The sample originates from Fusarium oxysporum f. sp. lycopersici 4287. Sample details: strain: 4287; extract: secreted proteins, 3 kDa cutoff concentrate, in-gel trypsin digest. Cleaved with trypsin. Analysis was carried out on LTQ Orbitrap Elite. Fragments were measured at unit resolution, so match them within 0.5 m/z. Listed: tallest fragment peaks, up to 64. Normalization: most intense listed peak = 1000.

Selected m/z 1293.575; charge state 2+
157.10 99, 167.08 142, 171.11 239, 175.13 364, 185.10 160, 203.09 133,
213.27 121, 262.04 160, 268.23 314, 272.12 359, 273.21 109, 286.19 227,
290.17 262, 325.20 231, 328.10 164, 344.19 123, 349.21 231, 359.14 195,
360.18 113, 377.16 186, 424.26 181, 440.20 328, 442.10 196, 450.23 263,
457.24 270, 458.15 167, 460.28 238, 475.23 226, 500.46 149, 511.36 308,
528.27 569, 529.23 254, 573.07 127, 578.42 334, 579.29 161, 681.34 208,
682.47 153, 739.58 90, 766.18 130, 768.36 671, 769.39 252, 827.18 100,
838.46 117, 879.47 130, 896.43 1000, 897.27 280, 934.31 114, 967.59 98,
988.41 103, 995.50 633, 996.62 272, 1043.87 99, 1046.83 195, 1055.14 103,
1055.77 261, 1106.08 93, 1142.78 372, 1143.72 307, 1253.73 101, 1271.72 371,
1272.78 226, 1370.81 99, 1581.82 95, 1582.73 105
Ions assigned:
  349.21 y3 +SSR
  450.23 y4 +T
  578.42 y6 +GA
  681.34 y7 +C
  768.36 y8 +S
  896.43 y9 +Q
  995.50 y10 +V
  1271.72 y12 +EF
  1370.81 y13 +V
  1581.82 y15 +PN
  827.18 y16(2+) +A
  1055.14 y21(2+)
  290.17 b3 +SSD
  377.16 b4 +S
  934.31 b10
  879.47 y9-17
  272.12 b3-18
  359.14 b4-18
  460.28 b5-18
  988.41 b11-17
  157.10 b2-18 or y1-18
  175.13 y1 or b2
  262.04 a3 or y2
  579.29 y6 13C
  769.39 y8 13C
  897.27 y9 13C
  996.62 y10 13C
  1272.78 y12 13C
  1582.73 y15 13C
Ranking:
* SSDSTPSTGNAPNVEFVQSCGATSSR (99%)
PTMs: none | Monoisotopic mass: 2585.1300 Da | Explained intensity: 53% | Bonds covered: 14 of 25 | From protein: WSC domain-containing protein (FOXG_02477, A0A0J9UF35) | Protein positions: 147-172 | Measured neutral mass: 2585.135 Da | Stretches of unproven order: S1-D3, P6-N10, P12-N13, E15-F16, G21-A22, S24-R26